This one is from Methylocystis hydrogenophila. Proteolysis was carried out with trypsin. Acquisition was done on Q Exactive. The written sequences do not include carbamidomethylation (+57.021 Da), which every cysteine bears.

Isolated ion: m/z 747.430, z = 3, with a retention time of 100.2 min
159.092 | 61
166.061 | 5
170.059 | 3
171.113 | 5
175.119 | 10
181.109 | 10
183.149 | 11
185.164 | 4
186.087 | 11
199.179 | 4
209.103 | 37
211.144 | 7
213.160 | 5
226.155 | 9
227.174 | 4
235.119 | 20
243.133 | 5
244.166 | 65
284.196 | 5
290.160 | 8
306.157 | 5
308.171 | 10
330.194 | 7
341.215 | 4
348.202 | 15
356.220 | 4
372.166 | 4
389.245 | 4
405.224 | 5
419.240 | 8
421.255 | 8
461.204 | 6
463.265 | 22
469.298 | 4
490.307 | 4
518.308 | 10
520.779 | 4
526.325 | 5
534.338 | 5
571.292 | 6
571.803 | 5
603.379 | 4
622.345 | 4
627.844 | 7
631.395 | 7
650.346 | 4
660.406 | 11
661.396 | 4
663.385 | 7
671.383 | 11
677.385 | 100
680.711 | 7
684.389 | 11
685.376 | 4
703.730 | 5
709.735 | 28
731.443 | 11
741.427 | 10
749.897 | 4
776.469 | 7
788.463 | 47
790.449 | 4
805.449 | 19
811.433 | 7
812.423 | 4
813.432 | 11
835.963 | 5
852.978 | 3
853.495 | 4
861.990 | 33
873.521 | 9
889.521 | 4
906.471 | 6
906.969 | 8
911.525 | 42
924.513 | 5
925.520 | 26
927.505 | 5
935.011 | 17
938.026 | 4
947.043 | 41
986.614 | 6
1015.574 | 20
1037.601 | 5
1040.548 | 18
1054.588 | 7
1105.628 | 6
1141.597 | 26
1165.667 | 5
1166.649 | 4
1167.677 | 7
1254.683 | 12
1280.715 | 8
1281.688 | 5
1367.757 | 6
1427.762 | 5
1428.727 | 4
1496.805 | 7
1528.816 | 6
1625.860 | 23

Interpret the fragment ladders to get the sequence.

The uncharged mass of the precursor at m/z 747.430 (3+) is 2239.268 Da.

y series (read from the C-terminus; start 19.018, water plus a proton):
y1 175.119: +156.101 = R
y ion 603.379: +428.260 = a stretch of undetermined residues
y ion 660.406: +57.027 = G
y ion 731.443: +71.037 = A
y ion 788.463: +57.020 = G
y ion 925.520: +137.057 = H
y ion 1040.548: +115.028 = D
y ion 1141.597: +101.049 = T
y ion 1254.683: +113.086 = L/I
y ion 1367.757: +113.074 = L/I
y ion 1496.805: +129.048 = E
Subtract the last y ion from the whole peptide (MH+): 743.47 = a stretch of undetermined residues

b series read N-terminus first; origin at a proton (1.007):
b2 211.144: +210.137 = a mass that would fit L/I + P
b3 348.202: +137.058 = H
b4 419.240: +71.038 = A
b5 518.308: +99.068 = V
b6 631.395: +113.087 = L/I
b8 873.521: +242.126 = a mass that would fit E + L/I, or K + N
b9 986.614: +113.093 = L/I

The complement of y 1496.805 lies 113.08 from b 631.395: L/I

Together the steps give (210.137 Da)HAVLLELLTDHGAG(428.260 Da)R, with each open stretch written as its mass. Any L could be I.

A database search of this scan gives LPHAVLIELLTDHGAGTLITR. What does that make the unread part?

210.137 Da is LP, whose residues add up to 210.137.
428.260 Da is TLIT, whose residues add up to 428.263.
The whole peptide comes to 2239.269 Da, against 2239.268 measured.

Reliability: 99%
Assigned peaks: int. AV 171.113; y1 175.119; int. HA-CO 181.109; a2 183.149; int. VL-CO 185.164; int. GAG 186.087; int. LI-CO 199.179; int. HA 209.103; b2 211.144; int. VL 213.160; int. LI 227.174; int. PH 235.119; int. IE 243.133; int. AVL 284.196; int. PHA 306.157; int. HAV 308.171; b3-H2O 330.194; b3 348.202; int. LIE 356.220; int. PHAV 405.224; b4 419.240; int. HAVL 421.255; y9 2+ 463.265; b5 518.308; y10 2+ 520.779; y5 603.379; y12 2+ 627.844; b6 631.395; y6 660.406; y19 3+ 677.385; y13 2+ 684.389; y20 3+ 709.735; y7 731.443; precursor-H2O 3+ 741.427; y8 788.463; y15 2+ 805.449; y16-H2O 2+ 852.978; y16 2+ 861.990; b8 873.521; y17 2+ 911.525; y9 925.520; y18 2+ 947.043; b9 986.614; y19 2+ 1015.574; y10 1040.548; y11 1141.597; y12 1254.683; y13 1367.757; y14 1496.805